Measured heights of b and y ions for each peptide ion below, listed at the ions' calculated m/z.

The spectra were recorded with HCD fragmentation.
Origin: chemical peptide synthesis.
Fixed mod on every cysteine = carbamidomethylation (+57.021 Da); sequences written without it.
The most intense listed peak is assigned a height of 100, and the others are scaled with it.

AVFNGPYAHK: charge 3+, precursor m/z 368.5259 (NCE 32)
147.113	27	y1+
171.113	47	b2+
284.172	99	y2+
308.166	19	y5++
318.181	2	b3+
336.677	19	y6++
355.209	48	y3+
393.698	6	y7++
467.233	4	y8++
518.272	31	y4+
615.325	38	y5+
672.346	100	y6+
786.389	50	y7+
933.458	3	y8+

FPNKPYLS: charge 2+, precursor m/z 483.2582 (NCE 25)
106.050	2	y1+
219.134	6	y2+
245.128	8	b2+
359.171	1	b3+
361.198	1	y6++
374.195	1	b6++
409.724	100	y7++
430.737	21	b7++
479.250	8	y4+
487.266	3	b4+
584.319	1	b5+
607.345	3	y5+
721.388	20	y6+
747.382	11	b6+
818.441	19	y7+
860.466	8	b7+

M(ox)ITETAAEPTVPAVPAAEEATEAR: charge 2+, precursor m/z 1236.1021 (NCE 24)
175.119	2	y1+
246.156	2	y2+
261.127	3	b2+
362.174	3	b3+
375.199	1	y3+
476.246	2	y4+
491.217	4	b4+
547.283	2	y5+
592.265	7	b5+
656.331	1	y13++
663.302	11	b6+
676.326	2	y6+
734.339	19	b7+
804.915	3	y16++
805.369	1	y7+
863.382	58	b8+
869.436	1	y17++
876.406	1	y8+
947.443	1	y9+
960.434	2	b9+
1044.496	50	y10+
1061.482	3	b10+
1106.042	1	y22++
1143.564	13	y11+
1160.550	27	b11+
1214.601	1	y12+
1311.654	100	y13+
1328.640	1	b13+
1410.722	5	y14+
1427.709	7	b14+
1511.770	3	y15+
1595.799	1	b16+
1608.823	95	y16+
1737.865	13	y17+
1808.902	8	y18+
1879.940	3	y19+
1980.987	2	y20+

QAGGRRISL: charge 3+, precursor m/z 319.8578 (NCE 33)
132.102	24	y1+
200.103	1	b2+
219.134	24	y2+
313.678	2	b6++
351.224	6	y6++
370.220	4	b7++
379.735	100	y7++
413.736	5	b8++
415.254	52	y8++
470.247	8	b5+
488.319	7	y4+

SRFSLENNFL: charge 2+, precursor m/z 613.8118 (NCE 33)
132.102	9	y1+
244.140	8	b2+
279.170	18	y2+
296.166	1	b5++
360.687	2	b6++
391.209	4	b3+
393.213	1	y3+
417.709	2	b7++
474.730	11	b8++
478.241	15	b4+
548.265	14	b9++
591.325	39	b5+
720.367	46	b6+
834.410	49	b7+
948.453	100	b8+
1095.522	6	b9+

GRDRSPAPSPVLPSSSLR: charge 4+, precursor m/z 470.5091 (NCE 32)
175.119	4	y1+
214.130	1	b2+
243.133	1	b4++
279.816	1	b8+++
288.203	1	y2+
308.826	1	b9+++
323.680	31	y6++
329.157	1	b3+
370.694	3	b7++
375.235	2	y3+
380.222	2	y7++
419.220	1	b8++
444.246	1	b13+++
462.267	9	y4+
462.736	42	b9++
502.267	2	b15+++
511.262	6	b10++
549.299	24	y5+
560.797	100	b11++
572.290	1	b5+
617.339	30	b12++
646.352	63	y6+
669.343	1	b6+
709.381	1	b14++
740.380	1	b7+
759.436	3	y7+
1021.517	1	b10+
1120.586	1	b11+